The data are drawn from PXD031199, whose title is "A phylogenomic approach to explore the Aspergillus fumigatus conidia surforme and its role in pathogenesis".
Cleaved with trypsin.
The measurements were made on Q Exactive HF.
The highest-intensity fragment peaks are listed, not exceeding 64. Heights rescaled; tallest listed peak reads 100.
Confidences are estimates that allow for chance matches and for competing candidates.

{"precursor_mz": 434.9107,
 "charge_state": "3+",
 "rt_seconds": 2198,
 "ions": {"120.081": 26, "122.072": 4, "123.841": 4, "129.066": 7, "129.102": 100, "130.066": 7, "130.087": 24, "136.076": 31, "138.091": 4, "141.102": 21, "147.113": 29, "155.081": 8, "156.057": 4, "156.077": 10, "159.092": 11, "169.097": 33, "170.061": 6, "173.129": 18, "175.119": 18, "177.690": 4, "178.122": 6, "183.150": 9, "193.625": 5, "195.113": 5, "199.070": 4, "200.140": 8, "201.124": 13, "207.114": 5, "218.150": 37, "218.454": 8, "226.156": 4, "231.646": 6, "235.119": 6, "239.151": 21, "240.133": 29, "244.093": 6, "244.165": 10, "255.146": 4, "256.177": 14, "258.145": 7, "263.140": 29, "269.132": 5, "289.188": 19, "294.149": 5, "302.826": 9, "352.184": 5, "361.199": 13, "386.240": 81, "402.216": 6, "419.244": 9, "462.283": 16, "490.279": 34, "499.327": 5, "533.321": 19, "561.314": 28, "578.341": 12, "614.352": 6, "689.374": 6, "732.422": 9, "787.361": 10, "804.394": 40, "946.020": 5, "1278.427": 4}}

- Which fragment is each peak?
  147.113 y1
218.150 y2
289.188 y3
386.240 y4
193.625 y4++
499.327 y5
614.352 y6
256.177 b2
419.244 b3
490.279 b4
561.314 b5
689.374 b6
804.394 b7
129.102 y1-H2O
130.087 y1-NH3
200.140 y2-H2O
201.124 y2-NH3
239.151 b2-NH3
120.081 b2-NH3++
402.216 b3-NH3
462.283 a4
533.321 a5
141.102 internal PA-CO
169.097 internal PA
240.133 internal PAA
244.093 internal QD
136.076 Y immonium

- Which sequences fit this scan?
  * VRYAAQDIPAAK: 99%

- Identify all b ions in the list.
  b2, b3, b4, b5, b6 and b7.